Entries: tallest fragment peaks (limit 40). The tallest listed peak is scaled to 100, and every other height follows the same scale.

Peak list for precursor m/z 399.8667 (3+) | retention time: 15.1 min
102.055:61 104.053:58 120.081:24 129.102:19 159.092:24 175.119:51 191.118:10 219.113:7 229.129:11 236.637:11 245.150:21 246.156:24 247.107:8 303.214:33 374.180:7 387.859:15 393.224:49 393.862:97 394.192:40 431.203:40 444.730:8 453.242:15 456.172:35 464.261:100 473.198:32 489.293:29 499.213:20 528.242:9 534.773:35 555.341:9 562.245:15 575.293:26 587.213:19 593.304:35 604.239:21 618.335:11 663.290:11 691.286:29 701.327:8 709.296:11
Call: EYRMEWKR 0.99
Molecular formula: C53H80N16O14S
Error: +1.8 ppm
Backbone bonds with an ion: 6 of 7
Source protein: GCN5-related N-acetyltransferase (Amuc_0469, B2UNT7)
Position in protein: 137-144
Order not shown by the fragments: R3-M4
Fragment assignments:
- 102.055: a1
- 104.053: imm. M
- 159.092: imm. W
- 175.119: y1
- 236.637: y3-17^2
- 245.150: y3^2
- 303.214: y2
- 393.862: precursor-18^3
- 394.192: precursor-17^3
- 431.203: b3-18
- 444.730: y6-17^2
- 453.242: y6^2
- 489.293: y3
- 534.773: y7^2
- 562.245: b4-18
- 618.335: y4
- 691.286: b5-18
- 709.296: b5
Another precursor seems to contribute: KDDNMEAFAR/3 at m/z 399.52, with y2 246.156, y3 393.224, y4 464.261, b4 473.198, y5 593.304, b5 604.239

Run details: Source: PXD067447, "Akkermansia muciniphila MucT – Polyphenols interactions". Derived from Akkermansia muciniphila ATCC BAA-835. Recorded for this sample: strain: MucT (ATCC BAA-835); material: cells; medium: basal medium; treatment: vehicle control; time: 21 h. Digest: trypsin. MS instrument: Orbitrap Exploris 480 | fragmentation: HCD.